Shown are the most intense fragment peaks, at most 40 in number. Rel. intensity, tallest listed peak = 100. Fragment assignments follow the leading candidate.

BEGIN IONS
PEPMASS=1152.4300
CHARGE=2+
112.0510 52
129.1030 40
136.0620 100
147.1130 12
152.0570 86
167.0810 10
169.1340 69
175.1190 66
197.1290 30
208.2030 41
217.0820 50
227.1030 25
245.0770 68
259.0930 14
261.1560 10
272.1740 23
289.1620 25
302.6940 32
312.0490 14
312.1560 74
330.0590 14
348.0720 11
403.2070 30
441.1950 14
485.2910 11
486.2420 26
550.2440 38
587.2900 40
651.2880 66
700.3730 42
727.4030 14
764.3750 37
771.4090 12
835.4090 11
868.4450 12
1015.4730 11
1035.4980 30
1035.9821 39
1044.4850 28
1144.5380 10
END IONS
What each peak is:
175.12,y1 +R
289.16,y3 +GG
403.21,y4 +N
550.24,y5 +M[Oxidation]
651.29,y6 +T
764.38,y7 +L
835.41,y8 +A
245.08,b2 +DE
486.24,y5-CH4SO
587.29,y6-CH4SO
700.37,y7-CH4SO
771.41,y8-CH4SO
217.08,a2
312.16,int(PVD)
441.20,int(EPVD)
Interpretation: DEEPVDES[Phospho]DEDEALTM[Oxidation]NGGR [90%]
Calculated monoisotopic mass: 2302.8421 Da | Matched intensity: 45% | Cleavages seen: 8 of 19 | Organism: Neurospora crassa | Precursor neutral mass: 2302.845 Da | Order not shown by the fragments: D1-E2, E3-E12

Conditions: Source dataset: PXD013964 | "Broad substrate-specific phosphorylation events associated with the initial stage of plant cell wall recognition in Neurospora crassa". The biological material was derived from Neurospora crassa. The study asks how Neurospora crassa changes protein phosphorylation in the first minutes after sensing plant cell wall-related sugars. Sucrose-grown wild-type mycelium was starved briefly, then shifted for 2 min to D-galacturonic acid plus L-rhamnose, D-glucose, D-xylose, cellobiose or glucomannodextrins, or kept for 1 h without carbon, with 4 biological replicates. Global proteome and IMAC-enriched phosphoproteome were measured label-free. Sample details: strain: FGSC 2489; genotype: wild type; medium: Vogel's salts, pre-grown on 2% sucrose; treatment: cellobiose; dose: 0.5%; time: 2 minute; extract: IMAC phosphopeptide enrichment. Protein cleavage by trypsin. The data come from Q Exactive.